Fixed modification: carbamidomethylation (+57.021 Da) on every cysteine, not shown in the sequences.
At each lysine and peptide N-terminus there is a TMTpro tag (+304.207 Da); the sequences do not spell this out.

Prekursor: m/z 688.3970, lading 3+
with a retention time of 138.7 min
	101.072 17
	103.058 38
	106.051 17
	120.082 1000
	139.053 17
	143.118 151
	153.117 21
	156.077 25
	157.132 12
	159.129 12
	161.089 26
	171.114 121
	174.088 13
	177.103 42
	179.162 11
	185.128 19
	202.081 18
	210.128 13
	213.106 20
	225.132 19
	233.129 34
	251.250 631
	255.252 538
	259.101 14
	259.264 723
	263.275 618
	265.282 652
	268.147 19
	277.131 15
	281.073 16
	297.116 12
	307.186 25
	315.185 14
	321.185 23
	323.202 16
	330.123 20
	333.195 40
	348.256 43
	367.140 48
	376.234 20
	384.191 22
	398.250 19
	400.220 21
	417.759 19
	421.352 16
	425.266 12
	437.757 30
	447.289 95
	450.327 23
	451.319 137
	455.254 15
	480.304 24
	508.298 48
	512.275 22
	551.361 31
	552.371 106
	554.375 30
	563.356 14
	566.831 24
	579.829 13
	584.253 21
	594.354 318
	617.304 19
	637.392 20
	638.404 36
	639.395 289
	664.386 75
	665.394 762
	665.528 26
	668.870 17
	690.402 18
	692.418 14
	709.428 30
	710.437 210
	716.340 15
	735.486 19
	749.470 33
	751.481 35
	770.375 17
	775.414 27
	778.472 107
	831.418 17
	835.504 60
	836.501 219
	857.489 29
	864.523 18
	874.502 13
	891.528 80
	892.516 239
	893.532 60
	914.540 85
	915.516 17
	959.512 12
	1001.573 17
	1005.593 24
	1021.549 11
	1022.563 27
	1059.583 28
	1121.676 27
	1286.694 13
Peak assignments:
y1+ 451.32
y2+ 552.37
y3+ 639.40
y4+ 710.44
y5+ 857.49
y6+ 914.54
y7+ 1001.57
b2+ 447.29
b3+ 594.35
b4+ 665.39
b5+ 778.47
b6+ 835.50
b7+ 892.52
b8+ 1005.59
y4-H2O+ 692.42
b7-H2O+ 874.50
a1+ 348.26
a7+ 864.52
internal GSG 202.08
imm F 120.08
Ranked matches:
1. AAFALGGLGSGFASTK (99%)
Chemical formula: C82[13C]14H153N19[15N]4O26 | Precursor error: -0.8 ppm | Matched intensity: 40%

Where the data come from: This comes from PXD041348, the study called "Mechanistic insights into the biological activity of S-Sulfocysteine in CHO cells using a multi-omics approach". The sample under study is from Cricetulus griseus. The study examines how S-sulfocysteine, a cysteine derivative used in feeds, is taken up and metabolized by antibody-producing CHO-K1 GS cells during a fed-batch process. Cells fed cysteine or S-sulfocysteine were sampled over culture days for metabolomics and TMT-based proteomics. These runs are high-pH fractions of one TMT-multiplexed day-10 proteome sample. Recorded for this sample: run type: fraction series; strain: CHO-K1 GS; material: cells; extract: tryptic peptides, high pH reversed-phase fraction; fraction: fraction 1. Digestion: trypsin. The experiment used timsTOF Pro as its mass spectrometer.